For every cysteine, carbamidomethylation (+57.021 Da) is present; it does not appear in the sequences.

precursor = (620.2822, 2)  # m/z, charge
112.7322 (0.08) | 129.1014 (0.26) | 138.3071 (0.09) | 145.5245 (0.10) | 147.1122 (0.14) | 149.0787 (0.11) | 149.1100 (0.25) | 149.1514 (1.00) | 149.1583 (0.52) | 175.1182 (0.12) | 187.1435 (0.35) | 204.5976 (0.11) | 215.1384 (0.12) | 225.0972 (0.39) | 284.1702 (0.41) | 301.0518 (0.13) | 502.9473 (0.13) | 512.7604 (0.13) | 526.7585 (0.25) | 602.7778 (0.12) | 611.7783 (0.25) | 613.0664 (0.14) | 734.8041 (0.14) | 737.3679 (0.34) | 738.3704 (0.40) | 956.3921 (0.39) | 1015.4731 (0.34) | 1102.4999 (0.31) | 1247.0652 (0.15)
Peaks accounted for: 147.11: y1 | 284.17: y2 | 1015.47: y9 | 1102.50: y10 | 225.10: b2 | 956.39: b9 | 129.10: y1-H2O
Call: HSSSLDDVDHK (good, 85%)
Molecular formula: C50H78N16O21
Precursor mass error: -2.3 ppm
Protein's organism: Homo sapiens
Precursor neutral mass: 1238.550 Da
Order taken from the database: S3-D9

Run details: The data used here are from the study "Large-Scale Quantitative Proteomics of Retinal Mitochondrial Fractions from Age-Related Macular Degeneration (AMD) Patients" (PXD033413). Sample: Homo sapiens. The sample: material: retinal pigment epithelium, organelle-enriched fraction; clinical group: no AMD (Minnesota Grading System stage 1). The peptides come from proteins digested with trypsin. The instrument in this experiment was Orbitrap Fusion Lumos.